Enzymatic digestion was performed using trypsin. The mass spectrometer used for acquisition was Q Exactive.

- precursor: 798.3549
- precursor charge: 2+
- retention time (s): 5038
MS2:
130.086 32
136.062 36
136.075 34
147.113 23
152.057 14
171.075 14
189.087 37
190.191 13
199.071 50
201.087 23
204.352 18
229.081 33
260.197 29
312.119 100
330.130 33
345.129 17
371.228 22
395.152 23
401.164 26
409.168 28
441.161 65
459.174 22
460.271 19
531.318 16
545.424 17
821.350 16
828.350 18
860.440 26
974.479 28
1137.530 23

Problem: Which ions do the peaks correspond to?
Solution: {"147.113": "y1", "260.197": "y2", "460.271": "y4", "531.318": "y5", "860.440": "y8", "974.479": "y9", "1137.530": "y10", "229.081": "b2", "330.130": "b3", "459.174": "b4", "130.086": "y1-NH3", "371.228": "y3-H2O", "312.119": "b3-H2O", "441.161": "b4-H2O", "201.087": "a2", "401.164": "internal-AEEA", "136.075": "imm. Y"}

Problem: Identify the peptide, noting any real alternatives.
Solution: [Acetyl]-ADTEYNAEEAAEIK 0.99

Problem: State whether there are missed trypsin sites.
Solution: Zero missed sites.

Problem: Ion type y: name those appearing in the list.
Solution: y1, y2, y4, y5, y8, y9 and y10.

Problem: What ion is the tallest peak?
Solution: m/z 312.119: b3-H2O, the first 3 residues (ADT), charge 1+ after loss of water.